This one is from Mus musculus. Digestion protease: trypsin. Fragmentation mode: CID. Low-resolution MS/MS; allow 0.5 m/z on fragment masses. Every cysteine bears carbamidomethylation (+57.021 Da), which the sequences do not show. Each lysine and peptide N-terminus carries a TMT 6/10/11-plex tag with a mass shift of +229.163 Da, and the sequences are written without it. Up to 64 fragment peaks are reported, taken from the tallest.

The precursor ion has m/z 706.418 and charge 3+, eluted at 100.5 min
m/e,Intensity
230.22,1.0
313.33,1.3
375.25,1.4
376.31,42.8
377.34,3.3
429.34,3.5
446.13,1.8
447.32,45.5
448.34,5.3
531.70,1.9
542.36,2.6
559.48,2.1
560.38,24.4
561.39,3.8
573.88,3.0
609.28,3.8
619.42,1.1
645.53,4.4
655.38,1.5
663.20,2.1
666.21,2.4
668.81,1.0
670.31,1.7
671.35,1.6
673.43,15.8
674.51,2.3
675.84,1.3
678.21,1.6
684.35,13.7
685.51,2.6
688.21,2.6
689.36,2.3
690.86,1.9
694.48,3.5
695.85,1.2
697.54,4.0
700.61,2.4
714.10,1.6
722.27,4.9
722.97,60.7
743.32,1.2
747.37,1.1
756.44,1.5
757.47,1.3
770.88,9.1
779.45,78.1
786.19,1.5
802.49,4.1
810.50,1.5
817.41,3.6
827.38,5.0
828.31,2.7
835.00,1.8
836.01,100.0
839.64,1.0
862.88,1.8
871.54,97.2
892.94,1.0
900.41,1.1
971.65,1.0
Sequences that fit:
- VTQLMSQEANLLLAK 0.99
PTMs: only the fixed ones
Matched intensity: 84%
Protein's organism: Mus musculus
Assignments:
* 376.31 = y1
* 377.34 = y1 iso1
* 429.34 = y2-18
* 447.32 = y2
* 448.34 = y2 iso1
* 560.38 = y3
* 561.39 = y3 iso1
* 573.88 = b8^2+
* 609.28 = b9^2+
* 673.43 = y4
* 674.51 = y4 iso1
* 722.97 = b11^2+
* 770.88 = b12-18^2+ or b12-17^2+
* 779.45 = b12^2+
* 802.49 = b5
* 836.01 = b13^2+
* 871.54 = b14^2+ or b6-18